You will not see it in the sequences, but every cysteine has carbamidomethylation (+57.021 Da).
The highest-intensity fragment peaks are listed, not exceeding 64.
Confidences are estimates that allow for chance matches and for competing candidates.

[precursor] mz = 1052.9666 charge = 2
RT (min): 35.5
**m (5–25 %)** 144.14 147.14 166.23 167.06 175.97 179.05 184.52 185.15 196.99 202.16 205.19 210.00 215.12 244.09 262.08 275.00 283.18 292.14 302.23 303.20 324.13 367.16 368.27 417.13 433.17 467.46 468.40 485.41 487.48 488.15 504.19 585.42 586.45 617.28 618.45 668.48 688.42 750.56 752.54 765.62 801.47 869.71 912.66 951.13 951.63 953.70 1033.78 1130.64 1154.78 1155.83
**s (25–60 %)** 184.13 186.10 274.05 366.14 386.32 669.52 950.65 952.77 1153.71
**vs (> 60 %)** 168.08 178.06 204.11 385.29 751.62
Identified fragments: 147.14 -> y1, 262.08 -> y2, 433.17 -> y4, 504.19 -> y5, 617.28 -> y6, 688.42 -> y7, 1130.64 -> y11, 488.15 -> b4, 244.09 -> y2-H2O
Candidate: DENEAESEADKQAALAGNDK
Assignment confidence: fair, 70%
Runners-up: nothing close
Precursor neutral mass: 2103.919 Da

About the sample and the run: The protease here was trypsin. Spectra were acquired by HCD fragmentation. The fragment scans are low resolution (about ±0.5 m/z).